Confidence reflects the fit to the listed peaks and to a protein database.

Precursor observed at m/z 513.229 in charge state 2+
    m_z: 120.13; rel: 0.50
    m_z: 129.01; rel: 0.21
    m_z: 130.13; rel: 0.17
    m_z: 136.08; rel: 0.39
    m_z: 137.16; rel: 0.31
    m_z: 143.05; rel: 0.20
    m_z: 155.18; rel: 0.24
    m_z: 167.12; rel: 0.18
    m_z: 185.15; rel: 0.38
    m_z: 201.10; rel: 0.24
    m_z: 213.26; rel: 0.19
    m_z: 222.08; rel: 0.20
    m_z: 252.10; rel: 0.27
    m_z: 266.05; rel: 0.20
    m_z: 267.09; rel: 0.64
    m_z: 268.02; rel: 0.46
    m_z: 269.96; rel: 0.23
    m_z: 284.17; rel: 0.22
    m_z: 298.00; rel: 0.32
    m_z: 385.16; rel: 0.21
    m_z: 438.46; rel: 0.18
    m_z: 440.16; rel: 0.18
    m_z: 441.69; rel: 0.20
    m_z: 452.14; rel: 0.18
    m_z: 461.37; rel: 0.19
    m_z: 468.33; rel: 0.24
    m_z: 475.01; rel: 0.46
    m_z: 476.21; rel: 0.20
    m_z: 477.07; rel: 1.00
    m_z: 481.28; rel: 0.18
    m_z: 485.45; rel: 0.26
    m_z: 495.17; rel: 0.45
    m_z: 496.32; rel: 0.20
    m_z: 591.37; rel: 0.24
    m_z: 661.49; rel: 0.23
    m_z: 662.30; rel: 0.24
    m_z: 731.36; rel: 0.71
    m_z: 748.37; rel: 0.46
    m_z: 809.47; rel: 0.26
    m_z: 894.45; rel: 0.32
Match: MYTSC(cam)VEK(+8) [99%]
Modified residues: carbamidomethylation on C5 and a heavy SILAC label on K8; Theoretical neutral mass: 1024.4449 Da; Explained intensity: 21%; Backbone bonds with an ion: 4 of 7; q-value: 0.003; Protein: Ubiquinol-cytochrome c reductase complex assembly factor 1 (UQCC1, Q9NVA1); Taxon: Homo sapiens; Stretches of unproven order: T3-V6
Annotated peaks: 136.08 Y immonium, 155.18 y1, 267.09 a2, 284.17 y2, 731.36 y6, 894.45 y7

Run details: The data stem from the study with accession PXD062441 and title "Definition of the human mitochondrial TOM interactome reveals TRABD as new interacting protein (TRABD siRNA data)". The sample analysed here came from Homo sapiens. Recorded for this sample: strain: HEK293 Flp-In T-REx; material: whole cell lysate; medium: SILAC DMEM high glucose with 10% dialyzed FBS; time: 72 h after siRNA transfection; silac mix: TRABD siRNA versus non-targeting siRNA. Digestion: trypsin. Which instrument and fragmentation? Orbitrap Ascend and HCD. Low-resolution MS/MS; allow 0.5 m/z on fragment masses.